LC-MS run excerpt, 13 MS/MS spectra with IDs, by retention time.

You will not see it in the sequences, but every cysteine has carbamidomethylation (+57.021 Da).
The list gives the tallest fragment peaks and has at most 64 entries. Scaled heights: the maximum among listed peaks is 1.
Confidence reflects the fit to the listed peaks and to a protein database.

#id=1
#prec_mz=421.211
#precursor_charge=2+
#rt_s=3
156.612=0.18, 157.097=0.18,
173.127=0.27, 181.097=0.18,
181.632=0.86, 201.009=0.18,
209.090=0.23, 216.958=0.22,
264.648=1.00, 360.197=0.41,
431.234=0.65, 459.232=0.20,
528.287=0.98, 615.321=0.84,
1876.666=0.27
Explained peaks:
360.197	y3
431.234	y4
528.287	y5
264.648	y5++
615.321	y6
209.090	b2-H2O
Likeliest peptide: EPSPANAR
Chance of being right: 99%
Chemical formula: C34H56N12O13
Matched intensity: 62%
Cleavages seen: 4 of 7
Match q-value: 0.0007
Protein's organism: Saccharomyces cerevisiae

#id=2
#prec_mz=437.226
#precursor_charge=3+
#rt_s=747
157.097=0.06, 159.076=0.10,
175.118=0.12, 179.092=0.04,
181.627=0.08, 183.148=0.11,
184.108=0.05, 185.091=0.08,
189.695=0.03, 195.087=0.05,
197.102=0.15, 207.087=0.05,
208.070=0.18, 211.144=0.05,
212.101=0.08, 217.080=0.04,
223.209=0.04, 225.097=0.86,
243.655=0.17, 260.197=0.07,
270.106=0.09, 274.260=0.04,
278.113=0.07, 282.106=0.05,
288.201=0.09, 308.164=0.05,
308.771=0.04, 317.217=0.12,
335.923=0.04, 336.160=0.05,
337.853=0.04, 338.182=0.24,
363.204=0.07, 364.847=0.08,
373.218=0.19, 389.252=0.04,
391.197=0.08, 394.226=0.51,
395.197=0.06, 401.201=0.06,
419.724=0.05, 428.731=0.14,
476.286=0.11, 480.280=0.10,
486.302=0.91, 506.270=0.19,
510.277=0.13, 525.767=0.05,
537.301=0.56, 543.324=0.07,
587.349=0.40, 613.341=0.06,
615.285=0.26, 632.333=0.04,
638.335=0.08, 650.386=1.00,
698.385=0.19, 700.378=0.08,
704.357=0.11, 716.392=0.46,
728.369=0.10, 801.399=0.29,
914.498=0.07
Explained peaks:
175.118	y1
373.218	y3
510.277	y4
638.335	y5
801.399	y6
401.201	y6++
506.270	y8++
185.091	b2
282.106	b3-NH3
157.097	a2
Likeliest peptide: SPNPIYQHPTR
Chance of being right: 90%
Chemical formula: C58H88N18O17
Matched intensity: 13%
Cleavages seen: 7 of 10
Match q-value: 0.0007
Protein's organism: Saccharomyces cerevisiae
Probable co-eluting peptide: GTETPTLR (2+, m/z 437.73): b2 159.076, y2 288.201, y3 389.252, y4 486.302, y5 587.349, y6 716.392

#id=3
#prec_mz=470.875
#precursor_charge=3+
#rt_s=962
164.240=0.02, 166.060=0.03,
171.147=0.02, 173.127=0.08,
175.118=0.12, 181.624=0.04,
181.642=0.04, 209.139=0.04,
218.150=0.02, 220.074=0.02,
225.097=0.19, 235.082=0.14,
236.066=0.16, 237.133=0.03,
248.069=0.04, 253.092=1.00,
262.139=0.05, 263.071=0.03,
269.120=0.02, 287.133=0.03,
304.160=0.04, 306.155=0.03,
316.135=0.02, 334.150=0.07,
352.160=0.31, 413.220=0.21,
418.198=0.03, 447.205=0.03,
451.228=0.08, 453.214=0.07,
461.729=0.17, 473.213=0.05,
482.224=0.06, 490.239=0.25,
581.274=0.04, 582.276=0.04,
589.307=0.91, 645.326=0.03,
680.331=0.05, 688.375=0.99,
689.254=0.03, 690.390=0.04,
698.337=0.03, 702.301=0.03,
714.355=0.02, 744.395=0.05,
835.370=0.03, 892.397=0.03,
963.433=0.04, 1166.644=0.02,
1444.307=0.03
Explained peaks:
262.139	y2
835.370	y6
418.198	y6++
892.397	y7
963.433	y8
482.224	y8++
582.276	y10++
248.069	b2
473.213	y8-H2O++
220.074	a2
Likeliest peptide: SCSIAGHCYIDK
Chance of being right: 90%
Chemical formula: C58H91N17O20S2
Matched intensity: 7%
Cleavages seen: 5 of 11
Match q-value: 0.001
Protein's organism: Saccharomyces cerevisiae
Probable co-eluting peptide: DHVVWER (2+, m/z 470.73): y1 175.118, b2 253.092, y2 304.160, b3 352.160, b4 451.228, y3 490.239, y4 589.307, y5 688.375

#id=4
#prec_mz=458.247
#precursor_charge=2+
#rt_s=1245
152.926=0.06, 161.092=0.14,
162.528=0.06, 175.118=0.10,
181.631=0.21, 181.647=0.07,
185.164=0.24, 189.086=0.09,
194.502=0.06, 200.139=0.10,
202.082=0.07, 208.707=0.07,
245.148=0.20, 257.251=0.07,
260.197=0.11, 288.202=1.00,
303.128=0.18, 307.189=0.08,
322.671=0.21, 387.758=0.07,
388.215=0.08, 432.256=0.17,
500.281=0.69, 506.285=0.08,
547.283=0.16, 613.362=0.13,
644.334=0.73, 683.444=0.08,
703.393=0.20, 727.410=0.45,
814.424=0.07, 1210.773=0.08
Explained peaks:
175.118	y1
288.202	y2
500.281	y4
613.362	y5
307.189	y5++
727.410	y6
189.086	b2
303.128	b3
161.092	a2
202.082	int(SN)
Likeliest peptide: TSNIPDIR
Chance of being right: 99%
Chemical formula: C38H66N12O14
Matched intensity: 48%
Cleavages seen: 5 of 7
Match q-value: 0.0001
Protein's organism: Saccharomyces cerevisiae

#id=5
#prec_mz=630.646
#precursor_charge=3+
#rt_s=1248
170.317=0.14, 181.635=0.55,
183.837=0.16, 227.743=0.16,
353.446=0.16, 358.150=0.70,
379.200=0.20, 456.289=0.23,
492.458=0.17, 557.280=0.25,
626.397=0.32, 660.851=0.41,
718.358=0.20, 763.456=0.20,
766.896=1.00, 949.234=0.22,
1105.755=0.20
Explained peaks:
456.289	y4
626.397	y6
763.456	y7
660.851	y13++
718.358	y14++
766.896	y15++
557.280	y16+++
358.150	b3
Likeliest peptide: YGHPDGPQSTSHGIALPR
Chance of being right: 90%
Chemical formula: C82H124N26O26
Matched intensity: 63%
Cleavages seen: 7 of 17
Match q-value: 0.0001
Protein's organism: Saccharomyces cerevisiae

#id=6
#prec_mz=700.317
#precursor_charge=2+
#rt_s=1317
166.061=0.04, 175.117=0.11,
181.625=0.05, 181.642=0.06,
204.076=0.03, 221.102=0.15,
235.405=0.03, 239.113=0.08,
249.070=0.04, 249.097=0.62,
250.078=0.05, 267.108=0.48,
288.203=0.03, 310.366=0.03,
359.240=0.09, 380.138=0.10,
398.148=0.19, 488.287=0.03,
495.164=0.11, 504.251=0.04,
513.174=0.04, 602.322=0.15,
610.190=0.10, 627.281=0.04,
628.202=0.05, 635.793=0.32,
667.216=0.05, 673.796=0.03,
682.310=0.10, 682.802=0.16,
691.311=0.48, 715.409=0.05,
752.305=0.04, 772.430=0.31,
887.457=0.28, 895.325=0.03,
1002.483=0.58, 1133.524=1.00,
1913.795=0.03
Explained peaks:
175.117	y1
288.203	y2
359.240	y3
488.287	y4
602.322	y5
715.409	y6
772.430	y7
887.457	y8
1002.483	y9
1133.524	y10
635.793	y11++
267.108	b2
398.148	b3
513.174	b4
628.202	b5
627.281	y11-NH3++
249.097	b2-H2O
380.138	b3-H2O
495.164	b4-H2O
610.190	b5-H2O
667.216	b6-H2O
895.325	b8-NH3
239.113	a2
691.311	precursor-H2O++
Likeliest peptide: EHMDDGINEAIR
Chance of being right: 99%
Chemical formula: C56H90N18O22S
Matched intensity: 86%
Cleavages seen: 11 of 11
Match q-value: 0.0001
Protein's organism: Saccharomyces cerevisiae

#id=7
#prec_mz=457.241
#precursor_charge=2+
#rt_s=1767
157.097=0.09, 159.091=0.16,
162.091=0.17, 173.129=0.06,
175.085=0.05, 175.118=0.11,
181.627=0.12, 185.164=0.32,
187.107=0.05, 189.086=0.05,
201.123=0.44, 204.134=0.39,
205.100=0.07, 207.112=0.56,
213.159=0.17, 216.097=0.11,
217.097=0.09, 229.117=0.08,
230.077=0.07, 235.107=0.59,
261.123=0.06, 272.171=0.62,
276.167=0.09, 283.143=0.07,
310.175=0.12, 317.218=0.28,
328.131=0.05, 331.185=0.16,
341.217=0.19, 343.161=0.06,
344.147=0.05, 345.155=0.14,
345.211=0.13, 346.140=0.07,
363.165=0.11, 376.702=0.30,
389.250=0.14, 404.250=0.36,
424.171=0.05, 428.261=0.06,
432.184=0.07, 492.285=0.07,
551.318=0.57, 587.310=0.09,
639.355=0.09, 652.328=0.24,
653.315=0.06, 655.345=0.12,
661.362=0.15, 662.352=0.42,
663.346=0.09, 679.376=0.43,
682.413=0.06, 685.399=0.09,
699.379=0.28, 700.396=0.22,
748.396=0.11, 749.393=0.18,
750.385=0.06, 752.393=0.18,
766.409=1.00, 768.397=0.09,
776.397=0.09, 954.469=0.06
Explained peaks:
204.134	y2
317.218	y3
404.250	y4
551.318	y5
679.376	y6
766.409	y7
235.107	b2
363.165	b3
187.107	y2-NH3
661.362	y6-H2O
662.352	y6-NH3
331.185	y6-H2O++
748.396	y7-H2O
217.097	b2-H2O
345.155	b3-H2O
346.140	b3-NH3
207.112	a2
173.129	int(SL-CO)
201.123	int(SL)
216.097	int(SQ)
Likeliest peptide: FSQFSLGK
Chance of being right: 99%
Chemical formula: C43H64N10O12
Matched intensity: 52%
Cleavages seen: 6 of 7
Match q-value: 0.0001
Protein's organism: Saccharomyces cerevisiae

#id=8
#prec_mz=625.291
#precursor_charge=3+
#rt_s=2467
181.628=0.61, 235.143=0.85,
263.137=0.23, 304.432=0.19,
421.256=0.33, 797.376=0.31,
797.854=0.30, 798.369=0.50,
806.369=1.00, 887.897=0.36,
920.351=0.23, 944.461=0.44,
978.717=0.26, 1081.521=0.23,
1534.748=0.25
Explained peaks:
421.256	y3
944.461	y7
1081.521	y8
806.369	y14++
887.897	y15++
263.137	b2
797.854	y14-NH3++
235.143	a2
Likeliest peptide: VYSNTGGNHFNFDFVR
Chance of being right: 90%
Chemical formula: C85H116N24O25
Matched intensity: 61%
Cleavages seen: 5 of 15
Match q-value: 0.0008
Protein's organism: Saccharomyces cerevisiae

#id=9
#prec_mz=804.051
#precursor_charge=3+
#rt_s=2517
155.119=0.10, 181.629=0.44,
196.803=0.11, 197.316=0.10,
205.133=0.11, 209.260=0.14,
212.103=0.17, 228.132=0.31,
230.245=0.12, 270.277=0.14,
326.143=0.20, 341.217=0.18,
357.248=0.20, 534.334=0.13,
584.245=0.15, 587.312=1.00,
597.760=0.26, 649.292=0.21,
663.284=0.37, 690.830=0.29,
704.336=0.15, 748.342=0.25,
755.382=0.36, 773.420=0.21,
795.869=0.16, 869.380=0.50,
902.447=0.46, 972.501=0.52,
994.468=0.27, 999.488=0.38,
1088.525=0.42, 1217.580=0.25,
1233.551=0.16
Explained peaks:
587.312	y5
773.420	y7
972.501	y9
584.245	b5
869.380	b8
597.760	b11++
663.284	b12++
326.143	int(PNN)
Likeliest peptide: M[Oxidation]AHDLGLDPNNMIAQSVPQQSK
Chance of being right: 90%
Chemical formula: C100H164N30O35S2
Matched intensity: 37%
Cleavages seen: 7 of 21
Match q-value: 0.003
Protein's organism: Saccharomyces cerevisiae

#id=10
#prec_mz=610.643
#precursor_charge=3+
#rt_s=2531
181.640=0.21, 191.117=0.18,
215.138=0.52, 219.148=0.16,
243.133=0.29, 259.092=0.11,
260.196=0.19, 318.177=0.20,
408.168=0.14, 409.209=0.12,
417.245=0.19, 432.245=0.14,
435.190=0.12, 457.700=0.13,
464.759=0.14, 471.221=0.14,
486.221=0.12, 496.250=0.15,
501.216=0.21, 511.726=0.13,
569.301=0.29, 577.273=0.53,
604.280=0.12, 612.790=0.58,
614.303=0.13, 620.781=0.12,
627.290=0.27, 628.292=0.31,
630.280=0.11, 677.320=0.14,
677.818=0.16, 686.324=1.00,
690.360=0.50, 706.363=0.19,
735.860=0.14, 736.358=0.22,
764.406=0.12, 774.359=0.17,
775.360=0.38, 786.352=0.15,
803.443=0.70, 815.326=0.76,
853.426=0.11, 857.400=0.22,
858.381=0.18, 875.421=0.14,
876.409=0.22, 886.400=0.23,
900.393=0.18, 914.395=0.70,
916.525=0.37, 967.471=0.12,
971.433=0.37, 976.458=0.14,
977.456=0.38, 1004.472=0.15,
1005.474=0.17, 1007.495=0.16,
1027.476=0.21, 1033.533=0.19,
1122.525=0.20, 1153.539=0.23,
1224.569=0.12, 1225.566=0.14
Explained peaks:
318.177	y3
417.245	y4
690.360	y6
803.443	y7
916.525	y8
815.326	b7
408.168	b7++
914.395	b8
457.700	b8++
1027.476	b9
886.400	a8
Likeliest peptide: NERGDENVILCIVGNK
Chance of being right: 90%
Chemical formula: C75H128N24O27S
Matched intensity: 26%
Cleavages seen: 6 of 15
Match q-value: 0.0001
Protein's organism: Saccharomyces cerevisiae

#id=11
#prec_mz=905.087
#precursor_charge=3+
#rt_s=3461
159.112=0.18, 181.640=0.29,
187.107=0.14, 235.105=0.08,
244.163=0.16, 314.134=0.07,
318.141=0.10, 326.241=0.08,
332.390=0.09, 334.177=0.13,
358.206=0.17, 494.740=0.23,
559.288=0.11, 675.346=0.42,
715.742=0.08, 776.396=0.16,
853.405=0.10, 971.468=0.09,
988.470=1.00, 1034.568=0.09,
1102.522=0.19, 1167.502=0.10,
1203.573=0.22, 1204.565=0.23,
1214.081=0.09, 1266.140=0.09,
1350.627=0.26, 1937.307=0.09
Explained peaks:
244.163	y2
358.206	y3
675.346	y6
776.396	y7
988.470	y9
494.740	y9++
1102.522	y10
1203.573	y11
1350.627	y12
187.107	b2
334.177	b3
1167.502	b11
159.112	a2
314.134	int(PDT)
559.288	int(PVFTN)
Likeliest peptide: SVFSTDMEGVNPVFTNPDTPGYNPK
Chance of being right: 90%
Chemical formula: C120H177N29O41S
Matched intensity: 70%
Cleavages seen: 11 of 24
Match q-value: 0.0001
Protein's organism: Saccharomyces cerevisiae

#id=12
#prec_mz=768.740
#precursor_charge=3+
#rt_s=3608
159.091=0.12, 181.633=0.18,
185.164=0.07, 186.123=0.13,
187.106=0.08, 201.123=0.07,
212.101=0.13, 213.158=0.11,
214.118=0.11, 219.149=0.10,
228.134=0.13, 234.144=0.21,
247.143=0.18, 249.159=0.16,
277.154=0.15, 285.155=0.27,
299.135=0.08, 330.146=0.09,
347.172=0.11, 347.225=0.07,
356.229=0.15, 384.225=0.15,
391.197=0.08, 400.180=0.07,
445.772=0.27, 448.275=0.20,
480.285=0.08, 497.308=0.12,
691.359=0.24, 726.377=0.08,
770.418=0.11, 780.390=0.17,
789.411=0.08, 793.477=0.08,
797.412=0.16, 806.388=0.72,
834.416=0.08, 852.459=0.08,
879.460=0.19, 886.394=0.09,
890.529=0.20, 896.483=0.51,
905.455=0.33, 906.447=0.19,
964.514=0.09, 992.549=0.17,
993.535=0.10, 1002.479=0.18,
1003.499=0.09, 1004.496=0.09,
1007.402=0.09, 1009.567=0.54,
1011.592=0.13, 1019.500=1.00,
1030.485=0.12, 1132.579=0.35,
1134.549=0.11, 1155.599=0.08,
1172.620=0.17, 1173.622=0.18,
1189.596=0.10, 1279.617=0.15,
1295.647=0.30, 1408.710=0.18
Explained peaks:
234.144	y2
347.225	y3
448.275	y4
691.359	y6
806.388	y7
905.455	y8
1019.500	y9
1132.579	y10
1295.647	y11
1408.710	y12
285.155	b3
384.225	b4
497.308	b5
726.377	b8
797.412	b9
896.483	b10
1009.567	b11
1172.620	b12
1002.479	y9-NH3
480.285	b5-NH3
780.390	b9-NH3
879.460	b10-NH3
992.549	b11-NH3
1155.599	b12-NH3
356.229	a4
185.164	int(VL-CO)
186.123	int(NV-CO)
201.123	int(LS)
213.158	int(VL)
214.118	int(NV)
228.134	int(LN)
249.159	int(IY-CO)
277.154	int(IY)
391.197	int(YLN)
1173.622	b12 isotope
Likeliest peptide: LGNVLGGDAVIYLNVDNETLSK
Chance of being right: 99%
Chemical formula: C101H166N26O35
Matched intensity: 70%
Cleavages seen: 15 of 21
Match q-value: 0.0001
Protein's organism: Saccharomyces cerevisiae

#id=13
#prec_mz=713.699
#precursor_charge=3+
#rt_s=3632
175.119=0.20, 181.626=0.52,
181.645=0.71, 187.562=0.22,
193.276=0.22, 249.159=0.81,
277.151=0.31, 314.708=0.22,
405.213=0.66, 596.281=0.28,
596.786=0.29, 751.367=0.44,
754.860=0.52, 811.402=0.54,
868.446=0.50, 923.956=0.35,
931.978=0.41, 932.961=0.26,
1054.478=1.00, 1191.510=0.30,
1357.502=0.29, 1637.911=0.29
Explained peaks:
175.119	y1
751.367	y6
1054.478	y9
596.281	y10++
754.860	y13++
811.402	y14++
931.978	y16++
277.151	b2
405.213	b3
249.159	a2
596.786	y10++ isotope
Likeliest peptide: LYQLIGIFHSTDLFNSDR
Chance of being right: 90%
Chemical formula: C98H147N25O29
Matched intensity: 59%
Cleavages seen: 8 of 17
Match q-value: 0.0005
Protein's organism: Saccharomyces cerevisiae

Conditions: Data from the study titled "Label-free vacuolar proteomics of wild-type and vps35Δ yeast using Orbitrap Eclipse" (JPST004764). Source organism: Saccharomyces cerevisiae. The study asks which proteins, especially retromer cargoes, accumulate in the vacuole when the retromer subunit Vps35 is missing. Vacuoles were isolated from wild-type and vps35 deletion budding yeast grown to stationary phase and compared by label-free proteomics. Conditions of this sample: strain: BY4741; material: isolated vacuoles; genotype: vps35 deletion; time: stationary phase. Digestion: trypsin. These are HCD spectra acquired on Orbitrap Eclipse.